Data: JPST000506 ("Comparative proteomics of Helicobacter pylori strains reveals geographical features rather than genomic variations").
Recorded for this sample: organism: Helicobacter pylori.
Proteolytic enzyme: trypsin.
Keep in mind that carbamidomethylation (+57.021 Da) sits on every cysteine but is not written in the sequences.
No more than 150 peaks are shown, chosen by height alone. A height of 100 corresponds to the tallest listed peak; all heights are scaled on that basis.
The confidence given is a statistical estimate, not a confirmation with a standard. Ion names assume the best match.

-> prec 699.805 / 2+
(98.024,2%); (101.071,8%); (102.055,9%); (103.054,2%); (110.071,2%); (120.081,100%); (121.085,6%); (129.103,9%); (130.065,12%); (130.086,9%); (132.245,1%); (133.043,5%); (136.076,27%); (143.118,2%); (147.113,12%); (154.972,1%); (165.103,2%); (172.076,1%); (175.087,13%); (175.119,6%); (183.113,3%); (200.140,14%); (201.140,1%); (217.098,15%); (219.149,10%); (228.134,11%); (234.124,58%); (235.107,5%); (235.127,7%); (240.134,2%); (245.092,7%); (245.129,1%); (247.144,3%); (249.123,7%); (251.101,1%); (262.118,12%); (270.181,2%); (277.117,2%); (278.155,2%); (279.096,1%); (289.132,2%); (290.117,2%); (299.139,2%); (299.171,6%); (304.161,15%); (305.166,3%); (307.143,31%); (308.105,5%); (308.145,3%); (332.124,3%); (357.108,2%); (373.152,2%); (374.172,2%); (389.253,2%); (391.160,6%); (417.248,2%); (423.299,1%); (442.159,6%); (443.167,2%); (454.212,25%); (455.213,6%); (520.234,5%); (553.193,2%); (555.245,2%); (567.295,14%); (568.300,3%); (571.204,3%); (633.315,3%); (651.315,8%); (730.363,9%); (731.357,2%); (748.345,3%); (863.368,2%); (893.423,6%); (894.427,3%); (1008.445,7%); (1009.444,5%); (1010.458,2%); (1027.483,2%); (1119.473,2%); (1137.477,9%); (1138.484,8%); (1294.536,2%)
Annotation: y1+ +K 147.11, y2+ +C 307.14, y3+ +F 454.21, y4+ +L 567.30, y5+ +Y 730.36, y6+ +Y 893.42, y7+ +D 1008.45, b2+ +NF 262.12, b3+ +E 391.16, y1-H2O+ 129.10, y1-NH3+ 130.09, y2-H2O+ 289.13, y2-NH3+ 290.12, y8-H2O+ 1119.47, b2-NH3+ 245.09, b3-H2O+ 373.15, a2+ 234.12, internal FE-CO 249.12, internal DY-CO 251.10, internal FE 277.12, internal DY 279.10, internal FC 308.11, internal DYY 442.16, internal DYYL 555.25, internal EDYY 571.20, immonium E 102.06, immonium F 120.08, immonium C(cam) 133.04, immonium Y 136.08, immonium F isotope 121.09, a2+ isotope 235.13, y2+ isotope 308.15, internal DYY isotope 443.17, y3+ isotope 455.21, y4+ isotope 568.30, y5+ isotope 731.36, y6+ isotope 894.43, y7+ isotope 1009.44, y7+ 2nd isotope 1010.46
Plausible peptides:
1. NFEDYYLFCK: very high
Modifications: only the fixed ones
Formula: C66H87N13O19S
Calculated monoisotopic mass: 1397.5962 Da
Share of listed intensity explained: 67%
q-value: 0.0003
Observed mass: 1397.595 Da
Order not shown by the fragments: N1-F2